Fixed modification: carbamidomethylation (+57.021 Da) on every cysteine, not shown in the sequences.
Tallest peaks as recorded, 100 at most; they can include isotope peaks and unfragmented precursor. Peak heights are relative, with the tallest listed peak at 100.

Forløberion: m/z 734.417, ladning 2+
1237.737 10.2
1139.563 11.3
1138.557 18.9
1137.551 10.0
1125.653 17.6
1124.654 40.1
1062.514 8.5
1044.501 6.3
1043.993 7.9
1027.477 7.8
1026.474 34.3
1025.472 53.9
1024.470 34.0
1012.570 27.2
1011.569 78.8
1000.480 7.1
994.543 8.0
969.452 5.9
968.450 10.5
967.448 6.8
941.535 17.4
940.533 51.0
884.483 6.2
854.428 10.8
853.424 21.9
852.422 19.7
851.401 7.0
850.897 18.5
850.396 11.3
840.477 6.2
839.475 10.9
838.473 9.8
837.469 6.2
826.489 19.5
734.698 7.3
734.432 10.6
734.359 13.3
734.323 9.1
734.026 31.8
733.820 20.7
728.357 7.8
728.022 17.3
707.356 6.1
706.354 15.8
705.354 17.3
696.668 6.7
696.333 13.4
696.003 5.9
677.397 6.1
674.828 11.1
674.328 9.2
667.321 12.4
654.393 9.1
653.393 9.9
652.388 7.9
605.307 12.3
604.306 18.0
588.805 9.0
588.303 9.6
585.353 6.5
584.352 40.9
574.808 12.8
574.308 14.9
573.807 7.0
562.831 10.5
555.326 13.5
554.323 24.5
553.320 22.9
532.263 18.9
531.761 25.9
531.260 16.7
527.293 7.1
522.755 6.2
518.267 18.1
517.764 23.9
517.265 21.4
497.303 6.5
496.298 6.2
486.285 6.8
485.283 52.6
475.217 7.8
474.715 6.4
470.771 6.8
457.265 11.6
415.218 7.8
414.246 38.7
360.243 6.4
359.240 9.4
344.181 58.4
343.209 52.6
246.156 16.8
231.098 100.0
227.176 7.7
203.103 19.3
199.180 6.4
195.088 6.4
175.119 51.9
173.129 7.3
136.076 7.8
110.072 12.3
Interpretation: TEILANK(+114.04)VAAPAR (confidence 0.99)
Mods: a diglycine remnant of ubiquitin on K7
Theoretical neutral mass: 1466.8205 Da
Share of listed intensity explained: 46%
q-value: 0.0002
Species: Phaffia rhodozyma
Residues whose order the peaks leave open: T1-E2
Peak annotations:
175.119  y1
199.180  IL-CO internal
203.103  a2
227.176  IL internal
231.098  b2
246.156  y2
343.209  y3
344.181  b3
414.246  y4
457.265  b4
470.771  y8++
485.283  y5
486.285  y5 isotope
527.293  ANK(+114.04)V internal
554.323  y10-NH3++
562.831  y10++
584.352  y6
585.353  y6 isotope
826.489  y7
884.483  b7
940.533  y8
941.535  y8 isotope
994.543  y9-NH3
1011.569  y9
1012.570  y9 isotope
1124.654  y10
1125.653  y10 isotope
1237.737  y11

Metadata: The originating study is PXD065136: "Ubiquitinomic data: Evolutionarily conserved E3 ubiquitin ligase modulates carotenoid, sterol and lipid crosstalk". Sample from Phaffia rhodozyma. Experimental condition: strain: CBS 6938; genotype: wild type; material: cells; time: 12 h culture; extract: K-ε-GG ubiquitin remnant peptide enrichment. For digestion, trypsin was used. For these measurements the instrument was Q Exactive HF-X and fragmentation was done by HCD.